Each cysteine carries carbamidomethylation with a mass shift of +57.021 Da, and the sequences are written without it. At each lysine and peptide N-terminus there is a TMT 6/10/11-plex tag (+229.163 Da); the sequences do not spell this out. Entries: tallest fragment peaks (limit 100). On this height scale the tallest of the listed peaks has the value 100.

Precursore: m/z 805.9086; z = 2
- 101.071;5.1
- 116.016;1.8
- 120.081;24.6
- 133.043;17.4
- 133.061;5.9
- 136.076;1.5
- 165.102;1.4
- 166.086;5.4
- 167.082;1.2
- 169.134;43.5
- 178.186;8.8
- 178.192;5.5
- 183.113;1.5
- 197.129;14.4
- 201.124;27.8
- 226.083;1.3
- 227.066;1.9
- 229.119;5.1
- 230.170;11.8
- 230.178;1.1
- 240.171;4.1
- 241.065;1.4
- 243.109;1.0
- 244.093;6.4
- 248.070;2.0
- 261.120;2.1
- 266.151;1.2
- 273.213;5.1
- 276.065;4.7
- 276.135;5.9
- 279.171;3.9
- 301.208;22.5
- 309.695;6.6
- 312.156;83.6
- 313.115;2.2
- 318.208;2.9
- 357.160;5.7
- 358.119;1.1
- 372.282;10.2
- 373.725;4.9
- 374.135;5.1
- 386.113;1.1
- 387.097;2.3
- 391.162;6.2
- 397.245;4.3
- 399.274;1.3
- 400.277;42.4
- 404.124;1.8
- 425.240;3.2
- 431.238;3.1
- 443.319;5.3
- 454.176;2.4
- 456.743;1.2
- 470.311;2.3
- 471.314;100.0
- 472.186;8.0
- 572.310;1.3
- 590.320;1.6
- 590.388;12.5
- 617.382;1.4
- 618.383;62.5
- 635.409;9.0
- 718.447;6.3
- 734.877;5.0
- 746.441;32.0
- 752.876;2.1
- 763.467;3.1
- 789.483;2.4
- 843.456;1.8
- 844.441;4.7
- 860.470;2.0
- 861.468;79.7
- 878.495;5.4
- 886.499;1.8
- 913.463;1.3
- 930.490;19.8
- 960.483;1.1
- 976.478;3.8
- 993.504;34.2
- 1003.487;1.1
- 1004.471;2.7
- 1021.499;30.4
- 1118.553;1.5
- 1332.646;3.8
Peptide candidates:
1. AVAFQDCPVDLF | 0.99
Chemical formula: C71[13C]4H112N15[15N]O21S
Calculated mass: 1609.8013 Da
Precursor error: +0.8 ppm
Intensity explained: 84%
Backbone bonds with an ion: 10 of 11
Organism: Homo sapiens
Peak labels:
ion	m/z
imm(Q)	101.071
imm(F)	120.081
imm(C(cam))	133.043
y1	166.086
PV-28 internal	169.134
PV internal	197.129
DL-28 internal	201.124
DL internal	229.119
intact tag	230.170
QD internal	244.093
DC-28 internal	248.070
a1	273.213
DC internal	276.065
FQ internal	276.135
y2	279.171
b1	301.208
PVD internal	312.156
CPV internal	357.160
a2	372.282
FQD internal	391.162
b2	400.277
QDC internal	404.124
PVDL internal	425.240
a3	443.319
b3	471.314
DCPV internal	472.186
y5-18	572.310
y5	590.320
a4	590.388
b4	618.383
a5	718.447
b5	746.441
b6-18	843.456
b6-17	844.441
b6	861.468
a7	993.504
b7-18	1003.487
b7-17	1004.471
b7	1021.499
b8	1118.553
b10	1332.646

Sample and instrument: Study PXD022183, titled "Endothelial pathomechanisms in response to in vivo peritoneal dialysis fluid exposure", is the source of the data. Sample source (organism): Homo sapiens. Cleavage enzyme: trypsin. Spectra from Q Exactive, fragmentation method HCD.